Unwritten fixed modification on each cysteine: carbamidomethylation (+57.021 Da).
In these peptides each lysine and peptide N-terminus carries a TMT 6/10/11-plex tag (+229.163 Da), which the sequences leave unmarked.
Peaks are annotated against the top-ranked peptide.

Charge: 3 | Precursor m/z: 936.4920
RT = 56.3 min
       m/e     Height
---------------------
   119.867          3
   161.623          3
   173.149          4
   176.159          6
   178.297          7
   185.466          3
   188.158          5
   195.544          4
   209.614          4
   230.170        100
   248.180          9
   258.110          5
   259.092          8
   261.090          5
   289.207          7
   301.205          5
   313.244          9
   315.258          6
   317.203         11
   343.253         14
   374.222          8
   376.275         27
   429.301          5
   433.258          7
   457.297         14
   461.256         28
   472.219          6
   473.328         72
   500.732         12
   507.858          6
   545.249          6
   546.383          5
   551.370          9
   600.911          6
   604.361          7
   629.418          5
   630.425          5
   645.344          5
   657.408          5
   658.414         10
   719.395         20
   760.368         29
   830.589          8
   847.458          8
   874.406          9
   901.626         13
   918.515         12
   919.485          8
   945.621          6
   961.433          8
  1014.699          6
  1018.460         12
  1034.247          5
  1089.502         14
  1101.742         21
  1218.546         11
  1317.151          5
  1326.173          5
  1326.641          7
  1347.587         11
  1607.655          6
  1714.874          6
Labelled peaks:
376.275	y(1)
473.328	y(2)
830.589	y(3)
901.626	y(4)
1014.699	y(5)
507.858	y(5)++
1101.742	y(6)
551.370	y(6)++
600.911	y(7)++
317.203	b(1)
374.222	b(2)
461.256	b(3)
645.344	b(5)
760.368	b(6)
874.406	b(7)
961.433	b(8)
1018.460	b(9)
1089.502	b(10)
1218.546	b(11)
1347.587	b(12)
1607.655	b(14)
289.207	a(1)
433.258	a(3)
258.110	GAE internal
259.092	EE internal
261.090	EM internal
429.301	AK internal
629.418	SLAK internal
230.170	tag ion
Leading candidate: SGSPSDNSGAEEMEVSLAKPK
Reliability: 99%
Elemental formula: C110[13C]12H202N27[15N]3O42S
Intensity explained: 66%
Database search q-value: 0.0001
Precursor neutral mass: 2806.454 Da

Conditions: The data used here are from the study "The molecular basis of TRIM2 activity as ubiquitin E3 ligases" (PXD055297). The study's record names Homo sapiens and Mus musculus. Sample conditions: method: TMT isobaric labelling, high pH reversed-phase fractionation, nanoLC-MS/MS DDA; fraction: fraction 11. Enzyme used for proteolysis: trypsin. Fragmentation method: HCD.